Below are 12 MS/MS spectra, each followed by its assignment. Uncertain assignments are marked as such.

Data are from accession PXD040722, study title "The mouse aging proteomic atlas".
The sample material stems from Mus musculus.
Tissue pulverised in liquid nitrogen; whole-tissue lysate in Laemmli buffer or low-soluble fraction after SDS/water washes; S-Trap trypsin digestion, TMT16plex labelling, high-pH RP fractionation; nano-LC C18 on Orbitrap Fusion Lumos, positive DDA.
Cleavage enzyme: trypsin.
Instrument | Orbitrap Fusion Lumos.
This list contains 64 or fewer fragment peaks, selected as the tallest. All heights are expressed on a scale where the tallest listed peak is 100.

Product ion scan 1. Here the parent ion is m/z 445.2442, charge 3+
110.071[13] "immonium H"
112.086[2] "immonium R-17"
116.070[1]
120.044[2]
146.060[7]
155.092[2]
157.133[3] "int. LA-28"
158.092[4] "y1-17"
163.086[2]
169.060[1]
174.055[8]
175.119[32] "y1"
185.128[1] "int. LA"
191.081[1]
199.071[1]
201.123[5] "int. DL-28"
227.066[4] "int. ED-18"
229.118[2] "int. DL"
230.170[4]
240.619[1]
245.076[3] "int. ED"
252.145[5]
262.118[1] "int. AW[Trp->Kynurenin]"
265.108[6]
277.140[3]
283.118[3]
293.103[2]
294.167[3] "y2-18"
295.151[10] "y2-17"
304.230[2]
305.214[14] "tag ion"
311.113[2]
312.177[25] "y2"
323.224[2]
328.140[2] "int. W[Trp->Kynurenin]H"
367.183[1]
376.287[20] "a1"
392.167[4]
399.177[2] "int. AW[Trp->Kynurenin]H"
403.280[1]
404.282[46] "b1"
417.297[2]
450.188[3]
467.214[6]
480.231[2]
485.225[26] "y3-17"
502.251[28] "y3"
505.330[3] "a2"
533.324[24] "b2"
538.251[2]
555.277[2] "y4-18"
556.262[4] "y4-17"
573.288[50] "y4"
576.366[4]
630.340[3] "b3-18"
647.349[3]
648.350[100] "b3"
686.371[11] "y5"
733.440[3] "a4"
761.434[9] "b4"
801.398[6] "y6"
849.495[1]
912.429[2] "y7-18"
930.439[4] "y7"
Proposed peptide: [TMTpro]-VEDLAW[Trp->Kynurenin]HR (fairly confident)
Bond coverage: 7 of 7
Protein match: LIM and cysteine-rich domains protein 1 (Lmcd1, Q8VEE1)
Taxon: Mus musculus
Precursor neutral mass: 1332.711 Da

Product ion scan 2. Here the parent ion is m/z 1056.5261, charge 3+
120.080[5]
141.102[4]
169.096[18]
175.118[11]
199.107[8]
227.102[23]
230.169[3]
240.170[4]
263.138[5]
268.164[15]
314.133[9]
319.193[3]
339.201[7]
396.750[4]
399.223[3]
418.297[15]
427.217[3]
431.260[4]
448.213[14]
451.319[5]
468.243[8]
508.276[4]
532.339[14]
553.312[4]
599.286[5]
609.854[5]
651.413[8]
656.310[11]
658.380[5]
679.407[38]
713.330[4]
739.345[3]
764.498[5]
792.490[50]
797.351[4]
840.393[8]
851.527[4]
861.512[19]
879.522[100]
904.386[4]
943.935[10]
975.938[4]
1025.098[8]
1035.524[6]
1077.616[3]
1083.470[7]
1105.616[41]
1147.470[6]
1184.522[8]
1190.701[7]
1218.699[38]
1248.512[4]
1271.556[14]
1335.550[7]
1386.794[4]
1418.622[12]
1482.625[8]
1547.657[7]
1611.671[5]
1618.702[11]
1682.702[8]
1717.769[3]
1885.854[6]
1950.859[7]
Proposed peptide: none found
Precursor neutral mass: 3166.556 Da

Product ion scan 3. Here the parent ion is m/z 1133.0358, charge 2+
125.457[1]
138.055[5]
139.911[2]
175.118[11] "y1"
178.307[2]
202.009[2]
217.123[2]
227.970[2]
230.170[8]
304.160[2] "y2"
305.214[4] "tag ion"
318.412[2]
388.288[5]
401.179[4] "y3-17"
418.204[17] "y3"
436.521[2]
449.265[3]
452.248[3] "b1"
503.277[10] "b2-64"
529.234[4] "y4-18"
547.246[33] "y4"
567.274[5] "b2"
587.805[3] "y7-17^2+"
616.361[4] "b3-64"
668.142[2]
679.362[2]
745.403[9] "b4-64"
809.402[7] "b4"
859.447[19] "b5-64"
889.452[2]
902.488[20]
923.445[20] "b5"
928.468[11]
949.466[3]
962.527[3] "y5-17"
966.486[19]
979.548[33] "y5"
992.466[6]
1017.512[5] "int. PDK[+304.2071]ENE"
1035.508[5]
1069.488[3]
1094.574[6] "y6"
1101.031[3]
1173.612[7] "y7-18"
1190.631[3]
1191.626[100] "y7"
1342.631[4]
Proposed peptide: [+304.2071]-M[+15.9949]DLENC[+45.9877]PDK[+304.2071]ENER picked at isotope +2 (fairly confident)
Protein match: LIM and calponin homology domains-containing protein 1 (Limch1, Q3UH68)
Taxon: Mus musculus
Precursor neutral mass: 2264.057 Da (M+2 peak)

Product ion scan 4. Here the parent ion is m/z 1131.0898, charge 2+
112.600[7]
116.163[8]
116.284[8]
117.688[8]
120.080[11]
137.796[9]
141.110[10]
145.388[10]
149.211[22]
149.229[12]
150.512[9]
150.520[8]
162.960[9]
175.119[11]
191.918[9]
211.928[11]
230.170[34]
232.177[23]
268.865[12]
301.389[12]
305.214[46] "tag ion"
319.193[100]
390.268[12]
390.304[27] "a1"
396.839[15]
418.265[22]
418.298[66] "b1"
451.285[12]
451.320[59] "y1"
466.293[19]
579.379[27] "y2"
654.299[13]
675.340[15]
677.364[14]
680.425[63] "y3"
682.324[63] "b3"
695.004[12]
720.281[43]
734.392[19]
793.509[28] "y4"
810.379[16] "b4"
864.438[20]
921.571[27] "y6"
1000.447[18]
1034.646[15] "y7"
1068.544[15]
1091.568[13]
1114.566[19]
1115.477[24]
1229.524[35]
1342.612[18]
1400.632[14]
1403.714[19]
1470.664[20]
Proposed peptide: [+304.2071]-IC[+45.9877]DQWDNLGALTQK[+304.2071] picked at isotope +2 (tentative) or [+304.2071]-IC[+45.9877]DQWDN[+0.9840]LGALTQK[+304.2071] picked at isotope +1 (tentative)
Protein match: Alpha-actinin-1 (Actn1, Q7TPR4)
Taxon: Mus musculus
Precursor neutral mass: 2260.165 Da (M+2 peak)

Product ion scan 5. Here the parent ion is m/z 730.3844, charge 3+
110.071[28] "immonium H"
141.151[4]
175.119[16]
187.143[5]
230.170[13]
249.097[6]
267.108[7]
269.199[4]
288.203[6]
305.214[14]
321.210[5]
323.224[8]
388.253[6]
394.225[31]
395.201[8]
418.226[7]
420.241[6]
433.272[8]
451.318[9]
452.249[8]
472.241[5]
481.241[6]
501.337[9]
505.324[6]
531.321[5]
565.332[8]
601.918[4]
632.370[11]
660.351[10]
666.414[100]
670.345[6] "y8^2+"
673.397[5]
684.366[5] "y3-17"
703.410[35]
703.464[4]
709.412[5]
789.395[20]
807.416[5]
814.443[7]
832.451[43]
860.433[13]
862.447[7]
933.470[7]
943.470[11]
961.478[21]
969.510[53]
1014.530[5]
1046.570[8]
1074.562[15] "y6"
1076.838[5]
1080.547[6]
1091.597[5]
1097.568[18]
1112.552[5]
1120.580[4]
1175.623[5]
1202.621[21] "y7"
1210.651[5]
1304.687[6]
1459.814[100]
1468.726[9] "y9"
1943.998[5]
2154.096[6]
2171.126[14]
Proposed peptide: [TMTpro]-M[Oxidation]LREHQELMSM[Dioxidation]K[TMTpro] (tentative) or [TMTpro]-M[Oxidation]LREHQELM[Dioxidation]SMK[TMTpro] (doubtful)
Precursor neutral mass: 2188.131 Da

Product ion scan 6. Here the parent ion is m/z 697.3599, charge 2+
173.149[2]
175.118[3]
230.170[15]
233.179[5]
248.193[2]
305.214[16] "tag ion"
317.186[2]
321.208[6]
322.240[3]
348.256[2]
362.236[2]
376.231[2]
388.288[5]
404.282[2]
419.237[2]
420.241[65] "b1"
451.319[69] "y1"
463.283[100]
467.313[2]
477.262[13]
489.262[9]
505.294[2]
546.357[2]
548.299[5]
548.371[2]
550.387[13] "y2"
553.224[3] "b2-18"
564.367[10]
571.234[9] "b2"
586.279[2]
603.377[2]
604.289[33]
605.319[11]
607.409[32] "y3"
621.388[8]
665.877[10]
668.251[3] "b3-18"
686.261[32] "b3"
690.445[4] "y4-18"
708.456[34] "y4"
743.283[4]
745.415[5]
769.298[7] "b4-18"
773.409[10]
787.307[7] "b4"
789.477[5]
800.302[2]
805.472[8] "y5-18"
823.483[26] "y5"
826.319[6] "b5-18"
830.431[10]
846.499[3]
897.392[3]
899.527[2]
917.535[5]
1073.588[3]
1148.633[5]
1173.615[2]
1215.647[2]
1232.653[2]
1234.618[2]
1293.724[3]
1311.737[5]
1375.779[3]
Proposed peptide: [+304.2071]-DC[+47.9847]DTGVK[+304.2071] (tentative)
Precursor neutral mass: 1392.705 Da

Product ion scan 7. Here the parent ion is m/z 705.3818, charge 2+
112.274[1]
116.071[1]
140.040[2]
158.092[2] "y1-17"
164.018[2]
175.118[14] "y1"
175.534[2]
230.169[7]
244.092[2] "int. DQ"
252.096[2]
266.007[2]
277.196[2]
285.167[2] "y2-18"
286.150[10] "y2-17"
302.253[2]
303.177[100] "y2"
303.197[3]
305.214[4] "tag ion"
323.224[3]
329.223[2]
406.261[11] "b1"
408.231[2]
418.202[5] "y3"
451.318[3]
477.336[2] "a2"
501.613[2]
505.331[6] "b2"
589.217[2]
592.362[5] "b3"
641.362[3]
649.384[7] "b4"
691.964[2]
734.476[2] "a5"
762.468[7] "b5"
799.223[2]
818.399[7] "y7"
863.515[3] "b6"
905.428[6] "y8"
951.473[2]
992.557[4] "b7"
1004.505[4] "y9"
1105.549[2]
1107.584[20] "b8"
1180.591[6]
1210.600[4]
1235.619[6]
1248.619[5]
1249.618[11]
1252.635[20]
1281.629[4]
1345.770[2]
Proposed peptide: [TMTpro]-TVSGLTEDQR (confident)
Bond coverage: 9 of 9
Protein match: Titin (Ttn, A2ASS6)
Taxon: Mus musculus
Precursor neutral mass: 1408.749 Da

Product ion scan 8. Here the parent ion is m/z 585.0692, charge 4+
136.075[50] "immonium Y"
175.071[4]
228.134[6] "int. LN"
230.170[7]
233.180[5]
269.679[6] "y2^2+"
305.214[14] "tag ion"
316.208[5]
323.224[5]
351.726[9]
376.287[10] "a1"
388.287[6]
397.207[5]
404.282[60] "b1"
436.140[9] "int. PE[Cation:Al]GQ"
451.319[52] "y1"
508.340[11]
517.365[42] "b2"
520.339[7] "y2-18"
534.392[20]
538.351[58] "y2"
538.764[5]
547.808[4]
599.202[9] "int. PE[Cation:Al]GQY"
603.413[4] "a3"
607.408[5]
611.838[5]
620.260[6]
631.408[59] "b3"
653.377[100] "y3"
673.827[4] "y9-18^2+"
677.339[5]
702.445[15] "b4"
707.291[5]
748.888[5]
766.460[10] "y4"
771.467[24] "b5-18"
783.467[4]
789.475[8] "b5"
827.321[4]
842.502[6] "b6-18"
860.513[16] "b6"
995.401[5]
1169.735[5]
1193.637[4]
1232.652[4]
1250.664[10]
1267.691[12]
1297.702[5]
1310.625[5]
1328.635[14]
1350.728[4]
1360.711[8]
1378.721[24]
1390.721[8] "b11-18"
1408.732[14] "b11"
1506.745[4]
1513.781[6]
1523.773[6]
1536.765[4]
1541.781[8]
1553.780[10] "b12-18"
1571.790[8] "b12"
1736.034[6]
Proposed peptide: [TMTpro]-VLNASAIPEGQYIDSK[TMTpro] and an aluminium ion in place of three protons (+23.958 Da), position not fixed by the fragments (fairly confident)
Protein match: Myosin-2 (Myh2, G3UW82)
Taxon: Mus musculus
Precursor neutral mass: 2336.248 Da

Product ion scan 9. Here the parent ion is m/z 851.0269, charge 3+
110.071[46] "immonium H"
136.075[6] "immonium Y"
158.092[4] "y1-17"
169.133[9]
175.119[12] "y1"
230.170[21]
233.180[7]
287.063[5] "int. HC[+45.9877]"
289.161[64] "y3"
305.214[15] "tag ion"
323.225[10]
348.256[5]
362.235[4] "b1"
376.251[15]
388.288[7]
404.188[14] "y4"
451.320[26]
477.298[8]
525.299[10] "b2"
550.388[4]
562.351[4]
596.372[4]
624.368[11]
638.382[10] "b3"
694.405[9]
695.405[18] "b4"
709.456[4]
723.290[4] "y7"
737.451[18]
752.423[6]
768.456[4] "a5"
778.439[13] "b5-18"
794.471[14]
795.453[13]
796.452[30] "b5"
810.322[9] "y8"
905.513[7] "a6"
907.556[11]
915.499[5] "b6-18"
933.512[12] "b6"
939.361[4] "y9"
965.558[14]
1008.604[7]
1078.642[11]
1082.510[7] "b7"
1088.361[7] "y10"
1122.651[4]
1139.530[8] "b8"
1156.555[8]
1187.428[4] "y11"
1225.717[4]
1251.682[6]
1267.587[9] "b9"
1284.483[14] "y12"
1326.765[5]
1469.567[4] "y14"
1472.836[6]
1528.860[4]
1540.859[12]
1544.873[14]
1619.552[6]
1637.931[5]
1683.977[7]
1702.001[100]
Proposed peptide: [+304.2071]-GYIGTHC[+45.9877]GQPVC[+45.9877]ESGC[+45.9877]LN[+0.9840]GGR (fairly confident)
Protein match: Fibrillin-1 (Fbn1, Q61554)
Taxon: Mus musculus
Precursor neutral mass: 2550.059 Da

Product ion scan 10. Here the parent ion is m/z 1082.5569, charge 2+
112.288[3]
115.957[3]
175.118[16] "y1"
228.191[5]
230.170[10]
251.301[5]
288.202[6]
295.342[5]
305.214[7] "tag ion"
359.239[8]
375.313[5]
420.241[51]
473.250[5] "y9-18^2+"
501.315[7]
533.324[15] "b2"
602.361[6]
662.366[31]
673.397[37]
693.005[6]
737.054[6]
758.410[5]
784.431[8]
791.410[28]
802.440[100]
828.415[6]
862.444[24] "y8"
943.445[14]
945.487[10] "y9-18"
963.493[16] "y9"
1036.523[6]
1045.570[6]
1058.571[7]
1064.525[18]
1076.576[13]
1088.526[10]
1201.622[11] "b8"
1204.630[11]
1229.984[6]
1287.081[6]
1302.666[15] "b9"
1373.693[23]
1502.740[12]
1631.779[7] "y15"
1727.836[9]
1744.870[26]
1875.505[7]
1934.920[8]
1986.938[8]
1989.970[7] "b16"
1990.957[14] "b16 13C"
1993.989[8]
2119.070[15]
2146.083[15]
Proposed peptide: [TMTpro]-LDTHPAM[Dioxidation]VTVLEM[Oxidation]GAAR (doubtful) or [TMTpro]-DLTHPAM[Dioxidation]VTVLEM[Oxidation]GAAR (doubtful)
Precursor neutral mass: 2163.099 Da

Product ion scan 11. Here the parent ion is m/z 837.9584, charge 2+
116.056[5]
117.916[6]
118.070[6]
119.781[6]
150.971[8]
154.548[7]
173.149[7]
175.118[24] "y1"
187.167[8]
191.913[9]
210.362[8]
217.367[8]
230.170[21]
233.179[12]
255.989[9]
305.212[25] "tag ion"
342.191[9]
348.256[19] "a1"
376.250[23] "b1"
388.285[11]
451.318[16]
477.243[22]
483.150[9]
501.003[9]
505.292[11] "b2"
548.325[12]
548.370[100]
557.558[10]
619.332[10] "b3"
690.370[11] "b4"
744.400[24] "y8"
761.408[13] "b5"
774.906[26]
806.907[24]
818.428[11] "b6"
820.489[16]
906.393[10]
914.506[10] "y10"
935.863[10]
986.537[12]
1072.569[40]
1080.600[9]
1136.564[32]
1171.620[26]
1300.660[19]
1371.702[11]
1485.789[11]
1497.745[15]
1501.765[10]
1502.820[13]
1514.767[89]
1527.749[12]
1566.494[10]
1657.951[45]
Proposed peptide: [TMTpro]-AENAAGIGPASGISR (confident)
Bond coverage: 8 of 14
Protein match: Titin (Ttn, A2ASS6)
Taxon: Mus musculus
Precursor neutral mass: 1673.902 Da

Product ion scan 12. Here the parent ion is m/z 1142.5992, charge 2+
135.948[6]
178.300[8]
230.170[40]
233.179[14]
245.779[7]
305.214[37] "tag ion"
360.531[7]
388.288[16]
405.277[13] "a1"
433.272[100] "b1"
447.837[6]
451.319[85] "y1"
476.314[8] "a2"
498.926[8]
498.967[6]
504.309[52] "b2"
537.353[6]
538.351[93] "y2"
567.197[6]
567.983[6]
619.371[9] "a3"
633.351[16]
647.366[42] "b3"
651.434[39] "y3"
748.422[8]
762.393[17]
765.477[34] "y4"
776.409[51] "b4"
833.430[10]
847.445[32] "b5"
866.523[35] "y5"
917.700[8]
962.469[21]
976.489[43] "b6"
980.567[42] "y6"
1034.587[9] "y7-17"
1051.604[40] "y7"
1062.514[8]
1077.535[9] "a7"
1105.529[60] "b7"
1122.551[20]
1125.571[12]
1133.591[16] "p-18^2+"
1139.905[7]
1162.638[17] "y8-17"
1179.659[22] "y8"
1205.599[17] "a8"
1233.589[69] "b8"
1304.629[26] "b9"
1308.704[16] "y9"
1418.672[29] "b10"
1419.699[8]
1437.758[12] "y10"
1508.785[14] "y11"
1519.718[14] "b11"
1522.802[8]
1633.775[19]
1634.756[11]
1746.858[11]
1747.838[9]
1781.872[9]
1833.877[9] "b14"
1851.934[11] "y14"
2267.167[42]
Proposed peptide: [TMTpro]-QAE[Methyl]EAEEQANTNLSK[TMTpro] (tentative) or [TMTpro]-QAEE[Methyl]AEEQANTNLSK[TMTpro] (doubtful)
Precursor neutral mass: 2283.184 Da